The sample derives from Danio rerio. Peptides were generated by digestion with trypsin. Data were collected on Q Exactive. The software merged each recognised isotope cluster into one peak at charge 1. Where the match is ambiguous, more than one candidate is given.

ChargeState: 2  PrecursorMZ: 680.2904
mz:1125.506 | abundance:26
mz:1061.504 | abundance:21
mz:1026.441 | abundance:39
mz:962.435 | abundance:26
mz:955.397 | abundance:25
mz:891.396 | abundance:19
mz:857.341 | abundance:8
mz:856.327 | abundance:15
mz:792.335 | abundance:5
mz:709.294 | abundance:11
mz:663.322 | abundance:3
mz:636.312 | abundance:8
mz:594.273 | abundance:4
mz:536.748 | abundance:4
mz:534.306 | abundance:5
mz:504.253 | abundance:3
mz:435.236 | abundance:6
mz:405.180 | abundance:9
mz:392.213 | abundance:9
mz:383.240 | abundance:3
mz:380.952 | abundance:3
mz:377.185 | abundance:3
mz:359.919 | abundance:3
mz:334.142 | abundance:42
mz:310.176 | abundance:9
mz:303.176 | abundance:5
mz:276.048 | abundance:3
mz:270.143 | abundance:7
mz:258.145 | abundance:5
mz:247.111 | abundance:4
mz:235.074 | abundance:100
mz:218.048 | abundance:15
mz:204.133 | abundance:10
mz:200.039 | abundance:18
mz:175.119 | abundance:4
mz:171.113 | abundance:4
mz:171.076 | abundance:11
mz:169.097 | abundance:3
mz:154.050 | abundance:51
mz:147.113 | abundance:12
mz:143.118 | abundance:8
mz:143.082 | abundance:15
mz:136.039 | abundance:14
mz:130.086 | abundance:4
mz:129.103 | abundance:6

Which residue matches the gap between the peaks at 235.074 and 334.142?
Peak-to-peak difference 99.068; matches valine (V), residue mass 99.068.

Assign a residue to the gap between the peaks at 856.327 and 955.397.
The residue mass of valine (V) is 99.068, which matches the gap of 99.070.

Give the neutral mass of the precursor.
That works out to 1358.566 Da: (m/z − 1.00728) × 2.

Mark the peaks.
147.113  y1 +K
204.133  y2 +G
392.213  y4 +ST
594.273  y6 +SD
709.294  y7 +D
856.327  y8 +M[Oxidation]
955.397  y9 +V
1026.441  y10 +A
1125.506  y11 +V
235.074  b2 +SM[Oxidation]
334.142  b3 +V
405.180  b4 +A
504.253  b5 +V
129.103  y1-H2O
130.086  y1-NH3
792.335  y8-CH4SO
962.435  y10-CH4SO
1061.504  y11-CH4SO
171.076  b2-CH4SO
270.143  b3-CH4SO
377.185  a4
143.118  internal VA-CO
171.113  internal VA
247.111  internal M[Oxidation]V

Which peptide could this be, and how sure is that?
SM[Oxidation]VAVM[Oxidation]DSDSTGK
Confidence in the match: 0.99

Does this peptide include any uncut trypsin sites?
There are none.

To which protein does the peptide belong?
Calpain small subunit 1a (capns1a, Q1LYC9), residues 94 to 106 (not unique: other genes encoding it, 1).

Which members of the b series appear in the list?
b2, b3, b4 and b5.

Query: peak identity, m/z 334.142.
m/z 334.142, ion b3, the first 3 residues (SMV), charge 1+.